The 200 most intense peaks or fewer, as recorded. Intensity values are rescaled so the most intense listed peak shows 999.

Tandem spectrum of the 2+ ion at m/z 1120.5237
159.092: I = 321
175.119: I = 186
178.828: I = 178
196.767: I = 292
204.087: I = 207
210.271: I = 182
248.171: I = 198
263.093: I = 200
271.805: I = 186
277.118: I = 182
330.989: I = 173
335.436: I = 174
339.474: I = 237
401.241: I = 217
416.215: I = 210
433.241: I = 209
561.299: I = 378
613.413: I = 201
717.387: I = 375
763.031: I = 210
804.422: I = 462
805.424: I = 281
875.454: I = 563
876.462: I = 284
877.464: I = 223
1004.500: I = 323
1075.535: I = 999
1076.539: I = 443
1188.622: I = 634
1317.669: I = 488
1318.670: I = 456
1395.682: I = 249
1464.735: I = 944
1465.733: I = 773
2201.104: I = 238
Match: WSSDGSGVFEIAEASGVQQGTK
Confidence in the match: fairly high
Calculated mass: 2239.0393 Da; Intensity explained: 72%; Bonds covered: 10 of 21; Source protein: Heat shock protein 75 kDa, mitochondrial (trap1, A0A8P4GB56); Location: 246-267; Precursor neutral mass: 2239.033 Da; Order not fixed by the main ion series: W1-V8, G16-V17, Q19-K22
Annotated peaks:
| m/z | ion |
|---|---|
| 159.092 | imm W |
| 277.118 | int FE |
| 416.215 | y4-NH3 |
| 433.241 | y4 |
| 561.299 | y5 |
| 717.387 | y7 |
| 804.422 | y8 |
| 805.424 | y8 iso1 |
| 875.454 | y9 |
| 876.462 | y9 iso1 |
| 877.464 | y9 iso2 |
| 1004.500 | y10 |
| 1075.535 | y11 |
| 1076.539 | y11 iso1 |
| 1188.622 | y12 |
| 1317.669 | y13 |
| 1318.670 | y13 iso1 |
| 1464.735 | y14 |
| 1465.733 | y14 iso1 |

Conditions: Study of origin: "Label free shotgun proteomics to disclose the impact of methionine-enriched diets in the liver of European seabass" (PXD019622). The sample is from Dicentrarchus labrax. Conditions of this sample: material: liver; time: 85 days of feeding. Protease for the digest: trypsin. Which instrument? Q Exactive.